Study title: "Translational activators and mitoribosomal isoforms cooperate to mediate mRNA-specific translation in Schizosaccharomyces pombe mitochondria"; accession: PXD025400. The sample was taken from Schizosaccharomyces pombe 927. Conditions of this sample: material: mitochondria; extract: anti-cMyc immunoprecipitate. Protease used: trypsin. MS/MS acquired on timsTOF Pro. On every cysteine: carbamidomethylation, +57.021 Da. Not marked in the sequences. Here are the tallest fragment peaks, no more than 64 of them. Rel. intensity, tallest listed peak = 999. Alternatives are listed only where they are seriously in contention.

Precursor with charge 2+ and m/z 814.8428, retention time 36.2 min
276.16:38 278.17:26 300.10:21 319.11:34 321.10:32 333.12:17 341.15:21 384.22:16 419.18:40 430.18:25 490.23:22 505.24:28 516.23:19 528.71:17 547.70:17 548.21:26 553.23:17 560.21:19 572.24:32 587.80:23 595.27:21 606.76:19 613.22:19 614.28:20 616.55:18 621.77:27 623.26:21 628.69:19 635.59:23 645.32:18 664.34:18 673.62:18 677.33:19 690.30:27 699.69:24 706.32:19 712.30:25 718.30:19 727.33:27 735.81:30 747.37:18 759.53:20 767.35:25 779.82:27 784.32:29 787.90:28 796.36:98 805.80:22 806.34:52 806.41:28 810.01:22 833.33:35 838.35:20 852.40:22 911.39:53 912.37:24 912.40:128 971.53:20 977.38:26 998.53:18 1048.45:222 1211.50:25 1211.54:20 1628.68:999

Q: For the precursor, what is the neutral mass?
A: The value is 1627.671 Da, the product of (m/z − 1.00728) and 2.

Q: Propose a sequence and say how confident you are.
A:
1. ASCVYHDGSFNDTR 99%

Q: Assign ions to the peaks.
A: y2 at 276.16, b3 at 319.11, y4 at 505.24, a6 at 690.30, b6 at 718.30, y12^2 at 735.81, y7 at 796.36, p-17^2 at 806.34, b7 at 833.33, y8 at 911.39, b9 at 977.38, y9 at 1048.45, y10 at 1211.50, p at 1628.68

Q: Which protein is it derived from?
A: Glycerol-3-phosphate dehydrogenase, mitochondrial (gut2, O14400), residues 212 to 225.

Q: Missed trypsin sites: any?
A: No site was missed.